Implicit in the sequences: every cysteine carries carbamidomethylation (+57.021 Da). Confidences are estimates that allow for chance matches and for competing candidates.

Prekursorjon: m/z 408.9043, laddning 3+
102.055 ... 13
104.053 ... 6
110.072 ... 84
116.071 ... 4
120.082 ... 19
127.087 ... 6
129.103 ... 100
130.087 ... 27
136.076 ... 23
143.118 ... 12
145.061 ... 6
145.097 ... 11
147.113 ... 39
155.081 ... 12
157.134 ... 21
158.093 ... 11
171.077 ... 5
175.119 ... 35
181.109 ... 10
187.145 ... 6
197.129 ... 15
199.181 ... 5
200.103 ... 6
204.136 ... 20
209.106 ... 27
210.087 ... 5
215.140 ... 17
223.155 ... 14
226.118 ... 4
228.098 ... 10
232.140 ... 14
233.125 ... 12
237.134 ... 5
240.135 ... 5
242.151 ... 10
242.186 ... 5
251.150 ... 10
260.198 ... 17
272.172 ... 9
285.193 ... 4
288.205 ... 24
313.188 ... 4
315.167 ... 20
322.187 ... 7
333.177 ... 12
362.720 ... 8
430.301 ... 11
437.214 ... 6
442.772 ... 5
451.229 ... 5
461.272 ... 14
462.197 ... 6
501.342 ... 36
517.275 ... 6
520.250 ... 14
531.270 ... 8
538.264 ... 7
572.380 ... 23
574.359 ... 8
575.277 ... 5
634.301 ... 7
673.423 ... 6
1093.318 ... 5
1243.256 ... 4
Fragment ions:
147.113 y1 +K
204.136 y2 +G
333.177 y3 +E
461.272 y4 +K
574.359 y5 +I
209.106 b2 +HA
322.187 b3 +I
437.214 b4 +D
538.264 b5 +T
129.103 y1-H2O
130.087 y1-NH3
315.167 y3-H2O
520.250 b5-H2O
181.109 a2
102.055 immonium E
110.072 immonium H
Leading candidate: HAIDTLIKEGK (0.99)
Chemical formula: C54H93N15O17
Theoretical neutral mass: 1223.6874 Da
Mass error: +3.0 ppm
Intensity explained: 45%
Cleavages seen: 9 of 10
Precursor neutral mass: 1223.691 Da

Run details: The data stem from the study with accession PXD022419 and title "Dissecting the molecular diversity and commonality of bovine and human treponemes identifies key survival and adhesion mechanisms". Sample details: material: cell pellet. Digestion protease: trypsin. MS/MS acquired on Q Exactive.